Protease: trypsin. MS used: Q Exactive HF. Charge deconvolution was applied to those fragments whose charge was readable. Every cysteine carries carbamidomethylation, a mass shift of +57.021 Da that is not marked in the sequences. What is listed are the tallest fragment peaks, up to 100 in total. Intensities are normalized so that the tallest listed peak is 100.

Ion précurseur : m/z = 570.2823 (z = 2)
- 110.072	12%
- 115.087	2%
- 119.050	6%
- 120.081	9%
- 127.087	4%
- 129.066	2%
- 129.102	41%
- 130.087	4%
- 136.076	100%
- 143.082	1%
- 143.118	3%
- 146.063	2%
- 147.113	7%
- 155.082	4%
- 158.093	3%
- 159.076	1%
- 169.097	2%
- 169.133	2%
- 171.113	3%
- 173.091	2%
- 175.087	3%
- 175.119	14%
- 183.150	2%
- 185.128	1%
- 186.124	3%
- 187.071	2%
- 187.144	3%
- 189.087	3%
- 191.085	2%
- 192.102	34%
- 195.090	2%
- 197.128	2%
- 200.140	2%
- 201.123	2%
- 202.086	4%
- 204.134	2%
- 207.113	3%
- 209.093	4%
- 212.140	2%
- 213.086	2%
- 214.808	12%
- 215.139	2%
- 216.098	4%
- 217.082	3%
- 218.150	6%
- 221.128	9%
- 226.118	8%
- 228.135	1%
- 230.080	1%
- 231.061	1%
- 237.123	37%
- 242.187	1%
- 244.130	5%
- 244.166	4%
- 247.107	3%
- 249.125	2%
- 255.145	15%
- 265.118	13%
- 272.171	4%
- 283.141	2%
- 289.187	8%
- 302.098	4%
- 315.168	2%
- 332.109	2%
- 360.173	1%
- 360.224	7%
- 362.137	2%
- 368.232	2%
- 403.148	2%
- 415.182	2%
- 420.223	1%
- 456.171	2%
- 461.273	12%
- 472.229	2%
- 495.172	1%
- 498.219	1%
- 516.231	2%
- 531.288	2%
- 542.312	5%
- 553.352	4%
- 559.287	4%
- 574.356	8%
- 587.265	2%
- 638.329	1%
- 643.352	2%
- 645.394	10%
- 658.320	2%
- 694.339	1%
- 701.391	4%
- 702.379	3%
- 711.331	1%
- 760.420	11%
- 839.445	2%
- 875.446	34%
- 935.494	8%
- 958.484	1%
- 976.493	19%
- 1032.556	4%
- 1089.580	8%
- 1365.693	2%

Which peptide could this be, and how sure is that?
YTDDALTAAAK (confidence 99%)

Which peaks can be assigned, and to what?
* 147.113 = y1+
* 218.150 = y2+
* 289.187 = y3+
* 360.224 = y4+
* 461.273 = y5+
* 574.356 = y6+
* 645.394 = y7+
* 760.420 = y8+
* 875.446 = y9+
* 976.493 = y10+
* 265.118 = b2+
* 495.172 = b4+
* 129.102 = y1-H2O+
* 130.087 = y1-NH3+
* 200.140 = y2-H2O+
* 201.123 = y2-NH3+
* 958.484 = y10-H2O+
* 247.107 = b2-H2O+
* 362.137 = b3-H2O+
* 237.123 = a2+
* 115.087 = int AA-CO
* 143.082 = int AA
* 155.082 = int TA-H2O
* 159.076 = int DA-CO
* 173.091 = int TA
* 185.128 = int AL
* 187.071 = int DA
* 187.144 = int LT-CO
* 189.087 = int TD-CO
* 197.128 = int LT-H2O
* 215.139 = int LT
* 217.082 = int TD
* 226.118 = int TAA-H2O
* 231.061 = int DD
* 244.130 = int TAA
* 302.098 = int DDA
* 315.168 = int TAAA
* 332.109 = int TDD
* 403.148 = int TDDA
* 415.182 = int DDAL
* 136.076 = Imm-Y

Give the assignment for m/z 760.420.
m/z: 760.420 | Ion: y8+ | Description: the last 8 residues (DALTAAAK), charge 1+